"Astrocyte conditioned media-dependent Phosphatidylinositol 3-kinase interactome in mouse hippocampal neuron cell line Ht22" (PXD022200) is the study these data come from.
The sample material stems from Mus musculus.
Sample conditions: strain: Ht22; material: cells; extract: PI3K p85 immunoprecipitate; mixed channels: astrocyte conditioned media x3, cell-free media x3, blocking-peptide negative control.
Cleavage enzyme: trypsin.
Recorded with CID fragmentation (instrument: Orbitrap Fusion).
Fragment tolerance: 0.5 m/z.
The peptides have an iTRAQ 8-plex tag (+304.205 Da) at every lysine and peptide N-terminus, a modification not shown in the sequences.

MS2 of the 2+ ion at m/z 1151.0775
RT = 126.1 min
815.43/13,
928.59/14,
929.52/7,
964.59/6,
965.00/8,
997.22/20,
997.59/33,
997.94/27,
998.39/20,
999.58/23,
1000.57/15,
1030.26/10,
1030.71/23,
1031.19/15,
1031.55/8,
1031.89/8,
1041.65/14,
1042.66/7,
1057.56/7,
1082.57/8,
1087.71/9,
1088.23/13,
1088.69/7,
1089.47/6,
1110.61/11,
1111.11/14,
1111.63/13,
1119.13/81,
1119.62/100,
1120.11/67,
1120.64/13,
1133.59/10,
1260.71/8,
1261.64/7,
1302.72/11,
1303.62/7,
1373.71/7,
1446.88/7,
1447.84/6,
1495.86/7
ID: AFYEILNM[+15.9949]PNLNEEQR
Confidence: 0.75
Measured neutral mass: 2300.140 Da
Fragment annotation:
mz,ion
999.58,y8
1000.57,y8 M+1
1041.65,b6
928.59,b5
815.43,b4
1302.72,b8
1260.71,y10
1042.66,b6 M+1
929.52,b5 M+1
1261.64,y10 M+1
1373.71,y11
1303.62,b8 M+1
1495.86,b10-H2O